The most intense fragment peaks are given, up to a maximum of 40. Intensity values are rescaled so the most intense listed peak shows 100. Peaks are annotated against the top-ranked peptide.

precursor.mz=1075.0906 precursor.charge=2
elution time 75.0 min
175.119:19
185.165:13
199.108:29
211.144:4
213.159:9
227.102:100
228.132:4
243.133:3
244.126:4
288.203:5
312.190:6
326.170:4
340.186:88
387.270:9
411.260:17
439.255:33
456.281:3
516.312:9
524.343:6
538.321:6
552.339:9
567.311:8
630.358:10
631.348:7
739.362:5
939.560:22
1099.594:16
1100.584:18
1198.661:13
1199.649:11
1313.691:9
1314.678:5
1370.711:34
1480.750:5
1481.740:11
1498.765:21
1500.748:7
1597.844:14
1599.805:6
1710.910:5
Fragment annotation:
y1 +R: 175.12
y2 +L: 288.20
y3 +V: 387.27
y4 +E: 516.31
y5 +N: 630.36
y8 +PLV: 939.56
y9 +C(cam): 1099.59
y10 +V: 1198.66
y11 +N(deam): 1313.69
y12 +G: 1370.71
y13 +Q: 1498.77
y14 +V: 1597.84
y15 +L: 1710.91
b2 +VL: 213.16
b4 +PE: 439.26
b5 +L: 552.34
y13-18: 1480.75
y13-17: 1481.74
a2: 185.17
a4: 411.26
a5: 524.34
int PE-28: 199.11
int LP: 211.14
int PE: 227.10
int EL: 243.13
int LPE: 340.19
int PELVQ: 567.31
Suggested sequence: VLPELVQGN(deam)VC(cam)PLVNEVLR [0.98]
PTMs: deamidation on N9 and carbamidomethylation on C11
Intensity explained: 86%
Backbone bonds with an ion: 14 of 18
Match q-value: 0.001
Protein: BPI fold-containing family A member 1 (BPIFA1, Q9NP55)
Protein positions: 214-232
Species: Homo sapiens
Observed mass: 2148.167 Da
Order taken from the database: V1-L2, P3-E4, P12-V14

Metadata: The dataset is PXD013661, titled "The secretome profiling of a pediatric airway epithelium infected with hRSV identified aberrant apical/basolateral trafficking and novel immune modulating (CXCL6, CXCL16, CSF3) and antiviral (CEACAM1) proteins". The specimen is from Homo sapiens. Sample conditions: material: well-differentiated pediatric bronchial epithelial cell culture secretome; time: 96 hours post-infection. The proteins underwent trypsin digestion. Data were collected with HCD fragmentation on Q Exactive.